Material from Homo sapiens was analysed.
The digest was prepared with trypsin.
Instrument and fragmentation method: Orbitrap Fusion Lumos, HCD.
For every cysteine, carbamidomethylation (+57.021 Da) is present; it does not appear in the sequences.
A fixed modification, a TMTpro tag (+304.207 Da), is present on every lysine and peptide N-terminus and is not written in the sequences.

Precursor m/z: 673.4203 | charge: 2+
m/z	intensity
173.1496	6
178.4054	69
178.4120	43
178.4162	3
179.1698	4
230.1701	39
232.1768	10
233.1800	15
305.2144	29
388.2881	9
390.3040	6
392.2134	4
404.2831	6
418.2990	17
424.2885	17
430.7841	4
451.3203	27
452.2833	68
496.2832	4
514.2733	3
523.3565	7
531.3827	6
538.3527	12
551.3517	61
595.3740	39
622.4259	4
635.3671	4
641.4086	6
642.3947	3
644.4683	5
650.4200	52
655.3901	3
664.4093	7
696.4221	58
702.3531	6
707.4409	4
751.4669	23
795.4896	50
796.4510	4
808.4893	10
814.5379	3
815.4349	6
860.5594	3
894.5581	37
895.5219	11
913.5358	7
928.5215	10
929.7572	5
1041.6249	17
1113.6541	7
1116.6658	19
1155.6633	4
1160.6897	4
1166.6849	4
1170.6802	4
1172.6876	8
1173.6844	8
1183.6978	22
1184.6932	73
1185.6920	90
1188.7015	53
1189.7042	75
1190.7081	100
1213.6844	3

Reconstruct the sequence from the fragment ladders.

Given a precursor m/z of 673.4203 and a charge of 2+, the neutral mass equals 1344.826 Da.

The y series goes from the C-terminus, and its starting value is water plus a proton (19.018):
y1 451.3203: +432.3025 = K(+304.21)
y2 538.3527: +87.0324 = S
y3 595.3740: +57.0213 = G
y4 696.4221: +101.0481 = T
y5 795.4896: +99.0675 = V
y6 894.5581: +99.0685 = V
Step from the last y ion to MH+: 451.28 = F with the terminal +304.21

Here is the b series, read from the N-terminus and starting from a proton (1.007):
b1 452.2833: +451.2760 = F with the terminal +304.21
b2 551.3517: +99.0684 = V
b3 650.4200: +99.0683 = V
b4 751.4669: +101.0469 = T
b5 808.4893: +57.0224 = G
b6 895.5219: +87.0326 = S
Going from the last b ion to the whole peptide (MH+ minus water): 432.30 = K(+304.21)

The peptide assignment is FVVTGSK, for which the calculated mass is 1344.826 Da.

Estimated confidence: 99%
What each peak is: {"305.2144": "intact tag", "424.2885": "a1", "451.3203": "y1", "452.2833": "b1", "523.3565": "a2", "538.3527": "y2", "551.3517": "b2", "595.3740": "y3", "622.4259": "a3", "650.4200": "b3", "664.4093": "parent-H2O^2", "696.4221": "y4", "751.4669": "b4", "795.4896": "y5", "808.4893": "b5", "894.5581": "y6", "895.5219": "b6"}